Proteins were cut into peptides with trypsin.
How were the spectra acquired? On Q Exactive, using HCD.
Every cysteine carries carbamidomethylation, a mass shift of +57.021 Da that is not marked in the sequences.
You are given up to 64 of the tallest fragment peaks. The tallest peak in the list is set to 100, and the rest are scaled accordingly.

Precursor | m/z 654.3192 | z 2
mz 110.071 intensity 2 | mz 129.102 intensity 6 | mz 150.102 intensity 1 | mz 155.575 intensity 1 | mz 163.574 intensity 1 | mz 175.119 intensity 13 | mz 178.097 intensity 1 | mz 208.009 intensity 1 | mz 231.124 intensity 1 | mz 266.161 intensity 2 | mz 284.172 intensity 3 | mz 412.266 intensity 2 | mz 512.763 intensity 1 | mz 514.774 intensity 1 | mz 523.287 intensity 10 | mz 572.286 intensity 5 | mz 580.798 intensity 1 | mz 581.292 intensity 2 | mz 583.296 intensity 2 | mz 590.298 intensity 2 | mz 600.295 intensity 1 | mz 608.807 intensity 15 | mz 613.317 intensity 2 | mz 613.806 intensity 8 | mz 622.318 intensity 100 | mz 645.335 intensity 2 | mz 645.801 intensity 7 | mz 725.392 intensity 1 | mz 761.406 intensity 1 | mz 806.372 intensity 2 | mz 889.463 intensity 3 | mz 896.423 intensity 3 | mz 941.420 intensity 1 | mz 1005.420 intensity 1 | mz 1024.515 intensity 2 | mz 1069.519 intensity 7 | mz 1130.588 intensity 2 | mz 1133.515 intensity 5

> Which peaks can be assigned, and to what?
y1+ 175.12, y6+ 761.41, y7+ 889.46, y8++ 523.29, y9++ 580.80, b8+ 1005.42, b9+ 1133.52, y8-NH3++ 514.77, y9-NH3++ 572.29, b8-CH4SO+ 941.42, b9-CH4SO+ 1069.52, precursor-CH4SO++ 622.32, precursor-NH3++ 645.80

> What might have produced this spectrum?
1) M(ox)DRQCAQVKR	very strong